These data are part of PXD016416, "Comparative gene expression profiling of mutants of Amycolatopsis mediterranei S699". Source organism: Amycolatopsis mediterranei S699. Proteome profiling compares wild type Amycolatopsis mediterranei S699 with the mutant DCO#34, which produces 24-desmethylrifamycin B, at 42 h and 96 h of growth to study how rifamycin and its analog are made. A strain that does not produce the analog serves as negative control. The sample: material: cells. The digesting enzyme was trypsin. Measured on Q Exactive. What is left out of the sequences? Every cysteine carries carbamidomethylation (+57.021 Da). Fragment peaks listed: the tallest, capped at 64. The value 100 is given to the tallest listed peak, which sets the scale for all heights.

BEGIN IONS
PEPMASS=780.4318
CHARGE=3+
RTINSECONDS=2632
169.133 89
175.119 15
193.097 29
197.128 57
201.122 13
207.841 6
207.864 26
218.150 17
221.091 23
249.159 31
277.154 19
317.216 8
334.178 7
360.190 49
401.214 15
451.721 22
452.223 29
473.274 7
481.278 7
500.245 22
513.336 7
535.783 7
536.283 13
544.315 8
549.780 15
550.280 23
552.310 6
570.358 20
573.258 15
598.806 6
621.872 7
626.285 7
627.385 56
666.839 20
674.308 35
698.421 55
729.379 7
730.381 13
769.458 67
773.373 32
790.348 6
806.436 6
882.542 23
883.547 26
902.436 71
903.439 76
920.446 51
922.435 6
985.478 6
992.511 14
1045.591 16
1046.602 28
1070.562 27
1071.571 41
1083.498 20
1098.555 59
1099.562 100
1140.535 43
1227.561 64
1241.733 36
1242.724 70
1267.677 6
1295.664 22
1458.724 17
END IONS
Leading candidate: IYDRPEQPVPVYIAAGGPVVAK (confident)
Modifications: none
Mass error: +2.2 ppm
Matched intensity: 43%
Backbone bonds with an ion: 13 of 21
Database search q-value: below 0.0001
Source protein: F420-dependent glucose-6-phosphate dehydrogenase (fgd, A0A9R0NWI9)
Protein's organism: Amycolatopsis mediterranei
Observed mass: 2338.274 Da
Marked peaks:
201.122 y2-NH3
218.150 y2
249.159 a2
277.154 b2
317.216 y3
360.190 int PVY
451.721 b7 2+
473.274 int PVYI
500.245 b8 2+
513.336 y5
544.315 int PVYIA
549.780 b9 2+
570.358 y6
627.385 y7
698.421 y8
729.379 b12 2+
769.458 y9
882.542 y10
883.547 y10 13C
902.436 b7
903.439 b7 13C
1045.591 y11
1070.562 a9
1098.555 b9
1241.733 y13